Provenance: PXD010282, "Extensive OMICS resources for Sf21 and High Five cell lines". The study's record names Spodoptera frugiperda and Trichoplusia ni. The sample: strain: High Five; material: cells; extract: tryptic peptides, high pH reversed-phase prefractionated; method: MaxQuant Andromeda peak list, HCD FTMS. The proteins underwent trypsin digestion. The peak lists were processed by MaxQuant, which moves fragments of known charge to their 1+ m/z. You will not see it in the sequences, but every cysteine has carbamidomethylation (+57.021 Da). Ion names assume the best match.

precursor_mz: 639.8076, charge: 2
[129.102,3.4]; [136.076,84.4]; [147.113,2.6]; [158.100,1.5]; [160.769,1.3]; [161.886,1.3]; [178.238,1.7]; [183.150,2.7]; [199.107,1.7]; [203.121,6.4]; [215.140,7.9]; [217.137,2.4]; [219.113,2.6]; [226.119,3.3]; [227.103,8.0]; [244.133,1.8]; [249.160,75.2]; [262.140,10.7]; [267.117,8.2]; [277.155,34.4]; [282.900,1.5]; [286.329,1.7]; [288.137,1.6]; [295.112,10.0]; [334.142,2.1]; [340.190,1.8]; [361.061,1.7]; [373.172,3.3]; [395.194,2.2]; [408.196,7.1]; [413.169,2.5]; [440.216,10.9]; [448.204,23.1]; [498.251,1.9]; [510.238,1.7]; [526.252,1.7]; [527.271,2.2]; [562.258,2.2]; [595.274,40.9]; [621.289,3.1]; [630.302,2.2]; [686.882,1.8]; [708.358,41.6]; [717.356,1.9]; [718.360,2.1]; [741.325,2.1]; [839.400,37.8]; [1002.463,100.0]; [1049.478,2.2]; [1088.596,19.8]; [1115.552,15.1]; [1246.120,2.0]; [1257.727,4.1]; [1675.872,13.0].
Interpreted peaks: 147.113 -> y1; 262.140 -> y2; 448.204 -> y4; 595.274 -> y5; 708.358 -> y6; 839.400 -> y7; 1002.463 -> y8; 1115.552 -> y9; 277.155 -> b2; 440.216 -> b3; 129.102 -> y1-H2O; 244.133 -> y2-H2O; 373.172 -> y3-H2O; 249.160 -> a2; 267.117 -> internal YM-CO; 295.112 -> internal YM; 334.142 -> internal FGE; 408.196 -> internal LYM; 136.076 -> imm Y
Sequences that fit: {"YLYMLFGEDK": 0.99}
Modified residues: none | Formula: C61H87N11O17S | Monoisotopic mass: 1277.6002 Da | Observed mass: 1277.601 Da | Stretches of unproven order: G7-E8